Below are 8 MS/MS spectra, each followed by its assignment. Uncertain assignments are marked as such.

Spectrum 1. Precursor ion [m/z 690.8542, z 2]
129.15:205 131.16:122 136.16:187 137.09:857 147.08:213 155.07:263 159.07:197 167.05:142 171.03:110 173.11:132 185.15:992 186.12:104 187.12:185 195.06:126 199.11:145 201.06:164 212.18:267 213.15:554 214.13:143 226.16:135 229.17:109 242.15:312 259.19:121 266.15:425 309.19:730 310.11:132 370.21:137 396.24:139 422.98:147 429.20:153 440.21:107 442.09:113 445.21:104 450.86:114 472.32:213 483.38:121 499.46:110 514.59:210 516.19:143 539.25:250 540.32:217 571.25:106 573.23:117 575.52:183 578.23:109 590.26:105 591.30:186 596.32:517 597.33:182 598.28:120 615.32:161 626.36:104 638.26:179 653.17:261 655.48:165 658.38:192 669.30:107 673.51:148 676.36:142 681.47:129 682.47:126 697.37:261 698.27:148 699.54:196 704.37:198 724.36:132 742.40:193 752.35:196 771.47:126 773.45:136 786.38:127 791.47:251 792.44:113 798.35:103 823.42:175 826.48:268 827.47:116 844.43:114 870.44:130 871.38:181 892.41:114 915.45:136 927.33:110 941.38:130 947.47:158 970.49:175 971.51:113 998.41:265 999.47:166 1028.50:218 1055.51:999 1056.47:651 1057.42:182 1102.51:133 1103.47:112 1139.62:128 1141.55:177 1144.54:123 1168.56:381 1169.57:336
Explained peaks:
ion	m/z
y3+ +GQR(+10.01)	370.21
y5+ +PE	596.32
y6+ +T	697.37
y7+ +E	826.48
y8+ +D	941.38
y9+ +G	998.41
y10+ +G	1055.51
y11+ +I	1168.56
b2+ +VL	213.15
b5+ +IGG	440.21
y1+ or a2+	185.15
y5+ isotope	597.33
y6+ isotope	698.27
y7+ isotope	827.47
y9+ isotope	999.47
y10+ isotope	1056.47
y11+ isotope	1169.57
Proposed sequence: VLIGGDETPEGQR(+10.01)
Estimated confidence: 0.99
Mods: a heavy SILAC label on R13
Precursor mass error: +1.3 ppm
Share of listed intensity explained: 30%

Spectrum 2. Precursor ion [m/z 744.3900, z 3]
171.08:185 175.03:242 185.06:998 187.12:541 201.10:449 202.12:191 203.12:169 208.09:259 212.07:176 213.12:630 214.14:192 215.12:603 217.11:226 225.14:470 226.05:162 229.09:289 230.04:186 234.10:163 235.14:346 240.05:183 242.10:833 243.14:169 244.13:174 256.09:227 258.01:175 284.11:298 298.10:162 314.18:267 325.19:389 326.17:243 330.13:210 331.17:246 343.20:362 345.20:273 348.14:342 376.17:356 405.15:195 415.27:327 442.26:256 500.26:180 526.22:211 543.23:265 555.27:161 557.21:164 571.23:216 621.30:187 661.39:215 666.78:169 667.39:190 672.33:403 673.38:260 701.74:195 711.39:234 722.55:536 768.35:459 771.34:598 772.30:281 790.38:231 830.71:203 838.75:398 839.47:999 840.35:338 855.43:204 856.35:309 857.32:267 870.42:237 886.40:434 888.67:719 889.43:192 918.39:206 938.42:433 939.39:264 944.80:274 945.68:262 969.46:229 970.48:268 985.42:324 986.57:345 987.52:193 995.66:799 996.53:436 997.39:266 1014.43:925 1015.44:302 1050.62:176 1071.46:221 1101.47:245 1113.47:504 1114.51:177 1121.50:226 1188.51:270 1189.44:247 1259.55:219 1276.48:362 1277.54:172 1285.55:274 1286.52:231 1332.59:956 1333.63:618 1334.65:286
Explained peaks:
ion	m/z
y2+ +EK(+8.01)	284.11
y3+ +M	415.27
y3++	208.09
y4+ +Q	543.23
y5+ +E	672.33
y7+ +VV	870.42
y8+ +D	985.42
y9+ +K(+8.01)	1121.50
y11+ +PN	1332.59
y11++	666.78
y14++ +SEQ	838.75
y15++ +V	888.67
y17++ +TL	995.66
b2+ +LQ	242.10
b3+ +T	343.20
b5+ +LV	555.27
y4-NH3+	526.22
b3-H2O+	325.19
y6+ or b7+	771.34
y11+ isotope	1333.63
Proposed sequence: LQTLVSEQPNK(+8.01)DVVEQMEK(+8.01)
Estimated confidence: 0.99
Mods: a heavy SILAC label on K11 and a heavy SILAC label on K19
Precursor mass error: -0.2 ppm
Share of listed intensity explained: 26%

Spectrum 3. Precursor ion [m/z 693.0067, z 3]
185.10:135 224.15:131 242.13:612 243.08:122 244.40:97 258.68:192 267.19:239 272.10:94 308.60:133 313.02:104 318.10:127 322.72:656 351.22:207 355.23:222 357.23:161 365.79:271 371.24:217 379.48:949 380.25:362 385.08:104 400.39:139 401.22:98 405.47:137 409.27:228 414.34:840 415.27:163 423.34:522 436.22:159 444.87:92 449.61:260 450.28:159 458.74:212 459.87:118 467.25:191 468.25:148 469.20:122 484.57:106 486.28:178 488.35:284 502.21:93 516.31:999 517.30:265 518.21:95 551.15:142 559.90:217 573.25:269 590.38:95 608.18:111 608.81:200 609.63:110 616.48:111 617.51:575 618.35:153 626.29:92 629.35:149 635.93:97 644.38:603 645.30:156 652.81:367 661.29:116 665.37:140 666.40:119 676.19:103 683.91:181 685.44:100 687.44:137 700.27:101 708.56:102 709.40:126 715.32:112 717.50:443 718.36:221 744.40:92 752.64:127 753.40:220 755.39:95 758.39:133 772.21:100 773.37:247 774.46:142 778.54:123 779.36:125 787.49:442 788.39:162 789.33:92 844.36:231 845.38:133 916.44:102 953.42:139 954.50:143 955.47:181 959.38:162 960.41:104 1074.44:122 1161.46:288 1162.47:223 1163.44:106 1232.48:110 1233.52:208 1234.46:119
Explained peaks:
ion	m/z
y2+ +SK(+8.01)	242.13
y3+ +I	355.23
y4+ +M	486.28
y5+ +S	573.25
y7+ +EA	773.37
y8+ +A	844.36
y9+ +D	959.38
y10+ +D	1074.44
y11+ +S	1161.46
y12+ +A	1232.48
b4+	516.31
b4++	258.68
b6+ +QN	758.39
b7++ +S	423.34
b8+ +A	916.44
b8++	458.74
b10++ +SD	559.90
b11+ +D	1233.52
b11++	617.51
b12++ +A	652.81
y2-H2O+	224.15
y7-H2O+	755.39
b15-H2O++	787.49
a3+	351.22
a4+	488.35
b5++ or y6++	322.72
y6-H2O+ or b5-H2O+	626.29
b5+ or y6+	644.38
y14++ or b13++	717.50
b4+ isotope	517.30
y7+ isotope	774.46
y9+ isotope	960.41
y11+ isotope	1162.47
b11+ isotope	1234.46
Proposed sequence: R(+10.01)LVHQNSASDDAEASMISK(+8.01)
Estimated confidence: 0.99
Mods: a heavy SILAC label on R1 and a heavy SILAC label on K19
Precursor mass error: -2.0 ppm
Share of listed intensity explained: 47%

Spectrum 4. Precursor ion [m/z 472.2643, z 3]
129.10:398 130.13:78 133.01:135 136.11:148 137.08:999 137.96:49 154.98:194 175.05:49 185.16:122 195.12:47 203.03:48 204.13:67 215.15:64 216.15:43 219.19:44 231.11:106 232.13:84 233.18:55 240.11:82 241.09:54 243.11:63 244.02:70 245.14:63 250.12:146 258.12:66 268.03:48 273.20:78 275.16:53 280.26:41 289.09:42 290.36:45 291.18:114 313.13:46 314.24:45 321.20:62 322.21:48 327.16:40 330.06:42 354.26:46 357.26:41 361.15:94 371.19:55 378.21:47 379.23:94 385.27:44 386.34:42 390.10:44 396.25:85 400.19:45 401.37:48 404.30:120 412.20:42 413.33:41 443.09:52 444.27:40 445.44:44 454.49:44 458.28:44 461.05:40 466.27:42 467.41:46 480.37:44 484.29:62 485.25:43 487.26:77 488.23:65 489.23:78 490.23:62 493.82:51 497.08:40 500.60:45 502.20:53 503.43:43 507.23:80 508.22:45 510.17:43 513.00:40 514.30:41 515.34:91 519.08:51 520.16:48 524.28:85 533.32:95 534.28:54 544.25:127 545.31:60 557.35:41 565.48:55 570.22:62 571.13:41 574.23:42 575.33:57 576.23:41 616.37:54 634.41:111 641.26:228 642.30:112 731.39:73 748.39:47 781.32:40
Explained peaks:
ion	m/z
y1+ +K(+8.01)	154.98
y2+ +K(+8.01)	291.18
y3+ +L	404.30
y4+ +E	533.32
y5+ +T	634.41
y6+ +N	748.39
b2+ +K(+8.01)L	250.12
b3+ +E	379.23
b4+ +Q	507.23
b6+ +C(+57.02)N	781.32
y1-H2O+	137.08
y4-H2O+	515.34
b3-H2O+	361.15
Proposed sequence: K(+8.01)LEQC(+57.02)NTELK(+8.01)K(+8.01)
Estimated confidence: 0.99
Mods: a heavy SILAC label on K1, carbamidomethylation on C5, a heavy SILAC label on K10 and a heavy SILAC label on K11
Precursor mass error: -0.1 ppm
Share of listed intensity explained: 29%

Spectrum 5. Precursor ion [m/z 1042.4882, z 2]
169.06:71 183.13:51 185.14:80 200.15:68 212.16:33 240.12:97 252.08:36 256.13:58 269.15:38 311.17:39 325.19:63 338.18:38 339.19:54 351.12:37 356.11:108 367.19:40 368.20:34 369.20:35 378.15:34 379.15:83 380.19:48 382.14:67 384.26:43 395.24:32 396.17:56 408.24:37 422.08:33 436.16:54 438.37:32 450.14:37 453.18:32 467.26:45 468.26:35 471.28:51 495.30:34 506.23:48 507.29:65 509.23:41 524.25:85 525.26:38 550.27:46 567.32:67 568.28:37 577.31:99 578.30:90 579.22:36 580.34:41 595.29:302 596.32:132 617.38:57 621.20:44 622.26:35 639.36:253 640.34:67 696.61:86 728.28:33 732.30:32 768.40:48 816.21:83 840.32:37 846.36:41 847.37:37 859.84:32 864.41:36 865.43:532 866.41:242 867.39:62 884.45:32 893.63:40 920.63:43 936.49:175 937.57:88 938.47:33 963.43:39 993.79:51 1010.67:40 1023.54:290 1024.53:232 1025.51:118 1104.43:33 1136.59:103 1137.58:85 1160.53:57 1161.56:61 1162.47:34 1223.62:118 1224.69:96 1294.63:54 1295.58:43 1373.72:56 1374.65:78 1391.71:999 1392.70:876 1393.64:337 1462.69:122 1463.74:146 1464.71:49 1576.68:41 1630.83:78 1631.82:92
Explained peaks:
ion	m/z
y1+ +R(+10.01)	185.14
y2+ +A	256.13
y3+ +Q	384.26
y4+ +S	471.28
y6+ +PA	639.36
y7+ +E	768.40
y8+ +P	865.43
y9+ +A	936.49
y10+ +S	1023.54
y11+ +L	1136.59
y12+ +S	1223.62
y13+ +A	1294.63
y14+ +P	1391.71
y14++	696.61
y15+ +A	1462.69
y17+ +PA	1630.83
y17++	816.21
b2+ +AQ	200.15
y3-NH3+	367.19
y14-H2O+	1373.72
y14-NH3+	1374.65
b2-NH3+	183.13
b3-H2O+	269.15
b4-H3PO4+	356.11
b4-H2O+	436.16
b5-H3PO4+	453.18
b6-H3PO4+	524.25
b7-H3PO4+	595.29
b11-H3PO4+	963.43
b7-H3PO4+ isotope	596.32
y6+ isotope	640.34
y8+ isotope	866.41
y9+ isotope	937.57
y10+ isotope	1024.53
y11+ isotope	1137.58
y12+ isotope	1224.69
y13+ isotope	1295.58
y14+ isotope	1392.70
y17+ isotope	1631.82
Proposed sequence: AQSS(+79.97)PAAPASLSAPEPASQAR(+10.01)
Estimated confidence: 0.75
Alternative assignments: AQS(+79.97)SPAAPASLSAPEPASQAR(+10.01), 0.25
Same sequence; the site is what is uncertain.

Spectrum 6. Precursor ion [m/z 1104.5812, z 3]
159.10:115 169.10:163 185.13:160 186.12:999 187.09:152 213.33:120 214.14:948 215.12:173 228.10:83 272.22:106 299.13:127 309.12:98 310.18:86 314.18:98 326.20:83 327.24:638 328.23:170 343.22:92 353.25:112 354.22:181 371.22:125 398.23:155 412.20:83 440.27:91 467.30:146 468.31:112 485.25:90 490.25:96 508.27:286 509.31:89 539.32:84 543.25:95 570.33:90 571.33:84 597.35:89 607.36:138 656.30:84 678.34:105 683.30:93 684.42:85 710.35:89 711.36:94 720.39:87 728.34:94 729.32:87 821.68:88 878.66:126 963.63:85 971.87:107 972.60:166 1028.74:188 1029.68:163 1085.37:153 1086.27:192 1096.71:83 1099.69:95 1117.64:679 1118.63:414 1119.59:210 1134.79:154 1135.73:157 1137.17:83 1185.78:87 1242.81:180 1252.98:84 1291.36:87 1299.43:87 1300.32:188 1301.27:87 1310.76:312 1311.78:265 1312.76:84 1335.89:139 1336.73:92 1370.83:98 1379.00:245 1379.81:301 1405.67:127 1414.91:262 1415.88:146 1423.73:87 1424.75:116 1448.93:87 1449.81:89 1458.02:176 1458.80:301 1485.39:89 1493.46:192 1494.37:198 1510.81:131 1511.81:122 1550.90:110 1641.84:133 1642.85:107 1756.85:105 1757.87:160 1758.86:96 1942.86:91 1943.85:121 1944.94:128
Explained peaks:
ion	m/z
y3+ +TDK(+8.01)	371.22
y4+ +H	508.27
y5+ +V	607.36
y6+ +A	678.34
y11+	1117.64
y13+ +GK(+8.01)	1310.76
y14+ +L	1423.73
y15+ +S	1510.81
y16+ +M	1641.84
y16++	821.68
y17+ +D	1756.85
y19++ +LW	1028.74
y20++ +I	1085.37
y21++ +V	1134.79
y26++	1379.00
y28++ +SA	1458.02
y29++ +A	1493.46
b2+ +NV	214.14
b3+ +L	327.24
b4+ +A	398.23
b5+ +S	485.25
y3-H2O+	353.25
y3-NH3+	354.22
y4-H2O+	490.25
y28-H2O++	1448.93
b5-H2O+	467.30
b6-NH3+	539.32
a2+	186.12
a3+	299.13
Imm-W	159.10
y4+ isotope	509.31
y11+ isotope	1118.63
y13+ isotope	1311.78
y15+ isotope	1511.81
y16+ isotope	1642.85
Proposed sequence: NVLASASADNTVILWDMSLGK(+8.01)PAASLAVHTDK(+8.01)
Estimated confidence: 0.99
Mods: a heavy SILAC label on K21 and a heavy SILAC label on K32
Precursor mass error: +0.5 ppm
Share of listed intensity explained: 50%

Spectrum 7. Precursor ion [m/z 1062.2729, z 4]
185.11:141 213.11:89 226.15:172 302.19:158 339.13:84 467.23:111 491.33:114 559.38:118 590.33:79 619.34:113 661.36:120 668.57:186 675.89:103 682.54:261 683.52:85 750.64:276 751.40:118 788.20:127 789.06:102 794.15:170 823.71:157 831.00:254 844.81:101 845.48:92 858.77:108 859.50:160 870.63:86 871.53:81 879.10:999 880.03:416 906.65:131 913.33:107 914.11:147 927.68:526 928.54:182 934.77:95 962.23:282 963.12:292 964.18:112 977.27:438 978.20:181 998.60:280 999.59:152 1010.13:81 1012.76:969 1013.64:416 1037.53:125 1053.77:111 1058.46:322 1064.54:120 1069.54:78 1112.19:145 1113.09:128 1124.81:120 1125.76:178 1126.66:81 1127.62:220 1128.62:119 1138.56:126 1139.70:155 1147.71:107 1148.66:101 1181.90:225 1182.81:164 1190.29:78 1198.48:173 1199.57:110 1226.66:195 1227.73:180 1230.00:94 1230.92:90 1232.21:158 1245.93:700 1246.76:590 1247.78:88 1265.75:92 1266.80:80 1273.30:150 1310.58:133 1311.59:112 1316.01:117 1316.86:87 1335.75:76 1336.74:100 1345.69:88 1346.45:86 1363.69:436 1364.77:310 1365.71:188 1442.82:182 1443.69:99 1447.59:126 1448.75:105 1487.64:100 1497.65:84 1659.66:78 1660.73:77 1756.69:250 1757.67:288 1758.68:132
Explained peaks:
ion	m/z
y2+ +FK(+8.01)	302.19
y4+ +EQ	559.38
y8+	1138.56
y10+ +GD	1310.58
y11+ +H	1447.59
y13+ +PD	1659.66
y14+ +P	1756.69
y14++	879.10
y18++	1112.19
y19++ +A	1147.71
y21++ +HV	1265.75
y23++ +AA	1336.74
b2+ +VL	213.11
b11+	1058.46
b13+ +PA	1226.66
b14+ +H	1363.69
b14++	682.54
b18++	823.71
b20++ +AH	927.68
b21++ +V	977.27
b22++ +A	1012.76
b25++ +PQL	1181.90
b26++ +Q	1245.93
b31++	1497.65
a2+	185.11
a14+	1335.75
b17++ or b25+++	788.20
b14-H2O+ or y38+++	1345.69
b13+ isotope	1227.73
y10+ isotope	1311.59
b14+ isotope	1364.77
y11+ isotope	1448.75
y13+ isotope	1660.73
y14+ isotope	1757.67
Proposed sequence: VLGGQER(+10.01)PGPGPAHPGGAAHVAPQLQPPDHGDWTYEEQFK(+8.01)
Estimated confidence: 0.99
Mods: a heavy SILAC label on R7 and a heavy SILAC label on K40
Precursor mass error: +2.1 ppm
Share of listed intensity explained: 46%

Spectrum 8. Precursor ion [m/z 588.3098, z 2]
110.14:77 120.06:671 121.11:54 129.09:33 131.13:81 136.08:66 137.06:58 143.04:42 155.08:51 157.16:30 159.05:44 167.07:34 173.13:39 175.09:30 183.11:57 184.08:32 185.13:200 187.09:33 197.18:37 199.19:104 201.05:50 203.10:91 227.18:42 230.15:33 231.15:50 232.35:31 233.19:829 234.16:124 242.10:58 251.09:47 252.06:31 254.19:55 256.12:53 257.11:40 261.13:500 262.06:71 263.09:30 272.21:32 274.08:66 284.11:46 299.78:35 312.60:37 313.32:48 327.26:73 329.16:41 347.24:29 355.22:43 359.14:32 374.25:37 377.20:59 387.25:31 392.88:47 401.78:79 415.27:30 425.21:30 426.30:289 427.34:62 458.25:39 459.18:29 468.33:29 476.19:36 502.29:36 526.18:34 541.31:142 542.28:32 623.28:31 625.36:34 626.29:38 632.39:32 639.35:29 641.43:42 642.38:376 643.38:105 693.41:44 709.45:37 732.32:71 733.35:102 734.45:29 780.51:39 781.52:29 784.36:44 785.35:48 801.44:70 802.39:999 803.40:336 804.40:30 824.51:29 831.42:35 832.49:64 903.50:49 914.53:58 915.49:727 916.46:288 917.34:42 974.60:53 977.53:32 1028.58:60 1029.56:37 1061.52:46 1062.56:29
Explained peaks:
ion	m/z
y1+ +R(+10.01)	185.13
y2+ +A	256.12
y3+ +A	327.26
y4+ +V	426.30
y5+ +D	541.31
y6+ +T	642.38
y7+ +C(+57.02)	802.39
y8+ +I	915.49
y9+ +L	1028.58
b2+ +FL	261.13
b3+ +I	374.25
y6-NH3+	625.36
y7-H2O+	784.36
y7-NH3+	785.35
b6-H2O+	732.32
b6-NH3+	733.35
b7-H2O+	831.42
a2+	233.19
y4+ isotope	427.34
y5+ isotope	542.28
y6+ isotope	643.38
b6-NH3+ isotope	734.45
y7+ isotope	803.40
y8+ isotope	916.46
y9+ isotope	1029.56
Proposed sequence: FLIC(+57.02)TDVAAR(+10.01)
Estimated confidence: 0.99
Mods: carbamidomethylation on C4 and a heavy SILAC label on R10
Precursor mass error: +0.6 ppm
Share of listed intensity explained: 58%

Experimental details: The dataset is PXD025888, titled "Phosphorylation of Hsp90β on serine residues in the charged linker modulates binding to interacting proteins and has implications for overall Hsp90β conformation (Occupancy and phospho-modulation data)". organism=Homo sapiens. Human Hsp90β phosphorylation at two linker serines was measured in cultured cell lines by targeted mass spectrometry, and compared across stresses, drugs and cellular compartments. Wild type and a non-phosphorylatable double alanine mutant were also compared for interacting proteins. Acquisition instrument: Orbitrap Fusion. Fragment m/z values are accurate only to about 0.5.